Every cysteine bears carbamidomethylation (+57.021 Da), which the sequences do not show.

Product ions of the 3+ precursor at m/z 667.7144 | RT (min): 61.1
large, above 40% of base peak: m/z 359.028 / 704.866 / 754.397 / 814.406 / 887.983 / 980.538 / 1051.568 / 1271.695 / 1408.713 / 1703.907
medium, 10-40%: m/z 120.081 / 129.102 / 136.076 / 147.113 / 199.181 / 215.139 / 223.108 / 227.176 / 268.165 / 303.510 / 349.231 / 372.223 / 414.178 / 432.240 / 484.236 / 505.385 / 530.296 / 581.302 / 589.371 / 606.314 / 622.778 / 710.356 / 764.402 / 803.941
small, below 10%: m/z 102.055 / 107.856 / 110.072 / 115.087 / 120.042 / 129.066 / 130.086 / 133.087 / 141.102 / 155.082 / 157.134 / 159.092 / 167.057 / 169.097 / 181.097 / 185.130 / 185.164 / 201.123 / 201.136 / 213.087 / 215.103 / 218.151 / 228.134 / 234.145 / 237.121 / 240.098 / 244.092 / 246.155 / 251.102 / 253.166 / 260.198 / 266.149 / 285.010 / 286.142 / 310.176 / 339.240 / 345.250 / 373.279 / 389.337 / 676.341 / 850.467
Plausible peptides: {"IIAPVVDEIAGEYKDKLK": "99%"}
Molecular formula: C92H153N21O28 | Precursor error: +1.0 ppm | Matched intensity: 55% | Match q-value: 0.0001 | Observed mass: 2000.121 Da | Order taken from the database: D7-I9, G11-K16
Peaks accounted for: 1408.713 y12; 1703.907 y15; 980.538 y8; 1051.568 y9; 887.983 y16^2+; 754.397 y13^2+; 704.866 y12^2+; 803.941 y14^2+; 199.181 a2; 227.176 b2; 129.102 y1-18; 136.076 immonium Y; 372.223 internal-KDK; 147.113 y1; 268.165 internal-APV; 169.097 internal-AP; 130.086 y1-17; 215.103 internal-VD; 260.198 y2; 185.130 internal-IA; 102.055 immonium E; 157.134 internal-IA-28; 141.102 internal-AP-28; 129.066 internal-AG

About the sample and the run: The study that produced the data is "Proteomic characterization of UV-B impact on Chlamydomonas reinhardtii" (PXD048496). Sample source (organism): Chlamydomonas reinhardtii. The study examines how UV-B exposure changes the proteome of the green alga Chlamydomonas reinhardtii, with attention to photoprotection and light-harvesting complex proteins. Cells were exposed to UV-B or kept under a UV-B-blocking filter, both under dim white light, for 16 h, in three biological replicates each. For digestion, trypsin was used. Spectra were acquired on Q Exactive HF.